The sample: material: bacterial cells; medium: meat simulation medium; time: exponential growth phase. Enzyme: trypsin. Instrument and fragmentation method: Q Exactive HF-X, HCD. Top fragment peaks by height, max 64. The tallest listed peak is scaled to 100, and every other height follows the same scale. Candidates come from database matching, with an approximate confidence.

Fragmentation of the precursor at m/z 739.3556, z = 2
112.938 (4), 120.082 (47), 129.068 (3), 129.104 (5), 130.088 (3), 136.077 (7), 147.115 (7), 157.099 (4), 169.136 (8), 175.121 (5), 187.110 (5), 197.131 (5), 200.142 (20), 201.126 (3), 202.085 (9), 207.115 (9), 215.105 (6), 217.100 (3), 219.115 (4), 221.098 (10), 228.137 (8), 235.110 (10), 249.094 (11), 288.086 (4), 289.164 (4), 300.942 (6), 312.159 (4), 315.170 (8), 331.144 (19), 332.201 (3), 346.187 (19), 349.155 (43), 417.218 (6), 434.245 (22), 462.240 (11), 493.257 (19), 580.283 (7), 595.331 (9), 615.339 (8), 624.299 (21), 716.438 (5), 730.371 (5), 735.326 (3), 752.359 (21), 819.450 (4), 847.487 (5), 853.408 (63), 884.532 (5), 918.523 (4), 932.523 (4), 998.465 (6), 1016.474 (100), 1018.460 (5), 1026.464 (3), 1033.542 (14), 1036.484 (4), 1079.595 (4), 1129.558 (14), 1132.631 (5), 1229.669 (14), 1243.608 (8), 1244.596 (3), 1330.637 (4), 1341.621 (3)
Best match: FSNIYTQMFGGGR - 99%
Elemental formula: C66H96N18O19S
Theoretical neutral mass: 1476.6820 Da
Share of listed intensity explained: 70%
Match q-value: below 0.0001
Precursor neutral mass: 1476.697 Da
Order taken from the database: none
Labelled peaks: immonium F at 120.082, immonium Y at 136.077, y1 at 175.121, int(NI-CO) at 200.142, int(SN) at 202.085, a2 at 207.115, b2-H2O at 217.100, int(NI) at 228.137, b2 at 235.110, y3 at 289.164, int(SNI) at 315.170, b3-H2O at 331.144, y4 at 346.187, b3 at 349.155, a4 at 434.245, b4 at 462.240, y5 at 493.257, y6 at 624.299, y7-NH3 at 735.326, y7 at 752.359, y8 at 853.408, y9-H2O at 998.465, y9 at 1016.474, y10 at 1129.558, y11 at 1243.608, y12 at 1330.637